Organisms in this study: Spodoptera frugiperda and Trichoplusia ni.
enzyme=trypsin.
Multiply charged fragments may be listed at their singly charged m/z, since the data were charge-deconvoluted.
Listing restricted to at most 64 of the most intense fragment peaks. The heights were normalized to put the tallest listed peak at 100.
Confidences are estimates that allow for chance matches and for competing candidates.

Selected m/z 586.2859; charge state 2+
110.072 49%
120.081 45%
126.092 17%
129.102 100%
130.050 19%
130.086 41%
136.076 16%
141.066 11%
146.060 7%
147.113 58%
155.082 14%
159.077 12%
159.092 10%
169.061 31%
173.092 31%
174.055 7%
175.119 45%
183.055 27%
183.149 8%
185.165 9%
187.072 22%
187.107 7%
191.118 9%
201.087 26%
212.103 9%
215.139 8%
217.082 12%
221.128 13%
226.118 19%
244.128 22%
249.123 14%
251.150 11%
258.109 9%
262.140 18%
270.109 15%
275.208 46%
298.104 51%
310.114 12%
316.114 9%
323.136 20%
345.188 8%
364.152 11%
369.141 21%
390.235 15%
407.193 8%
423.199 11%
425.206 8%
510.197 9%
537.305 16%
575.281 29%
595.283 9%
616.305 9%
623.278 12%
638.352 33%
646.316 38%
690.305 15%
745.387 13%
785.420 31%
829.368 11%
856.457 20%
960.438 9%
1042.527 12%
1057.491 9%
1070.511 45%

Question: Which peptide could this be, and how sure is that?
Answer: EGEAFTFDKK
Reliability: 0.99

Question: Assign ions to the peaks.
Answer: {"147.113": "y1 +K", "275.208": "y2 +K", "390.235": "y3 +D", "537.305": "y4 +F", "638.352": "y5 +T", "785.420": "y6 +F", "856.457": "y7 +A", "1042.527": "y9 +GE", "187.072": "b2 +EG", "316.114": "b3 +E", "129.102": "y1-H2O", "130.086": "y1-NH3", "169.061": "b2-H2O", "298.104": "b3-H2O", "369.141": "b4-H2O", "159.077": "a2", "258.109": "GEA internal", "364.152": "TFD internal", "120.081": "imm. F"}

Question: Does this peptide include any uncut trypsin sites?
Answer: Cleavage was missed after K9, for a total of 1.

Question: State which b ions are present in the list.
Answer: b2 and b3.